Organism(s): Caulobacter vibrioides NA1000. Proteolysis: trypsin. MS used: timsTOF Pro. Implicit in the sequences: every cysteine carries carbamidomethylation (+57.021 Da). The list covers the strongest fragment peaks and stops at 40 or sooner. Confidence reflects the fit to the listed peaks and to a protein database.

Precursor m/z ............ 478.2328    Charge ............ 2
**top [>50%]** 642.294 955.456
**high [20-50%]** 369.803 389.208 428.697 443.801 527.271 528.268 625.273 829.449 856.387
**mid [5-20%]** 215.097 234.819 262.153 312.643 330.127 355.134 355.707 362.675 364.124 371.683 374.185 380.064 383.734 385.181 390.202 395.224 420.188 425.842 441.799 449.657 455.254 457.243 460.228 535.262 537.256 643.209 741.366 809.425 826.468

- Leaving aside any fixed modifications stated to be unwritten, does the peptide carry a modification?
  Negative.

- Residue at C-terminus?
  Arginine, written R.

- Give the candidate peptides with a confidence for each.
  VDVDHQSR (99%)

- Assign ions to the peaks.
  262.15 (y2), 312.64 (y5-18^2), 330.13 (internal DVD), 362.68 (y6-17^2), 420.19 (y7-17^2), 428.70 (y7^2), 527.27 (y4), 625.27 (y5-17), 642.29 (y5), 741.37 (y6), 856.39 (y7), 955.46 (precursor)

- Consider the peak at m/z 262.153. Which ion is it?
  The peak at m/z 262.153 comes from y2, that is, the last 2 residues (SR), charge 1+.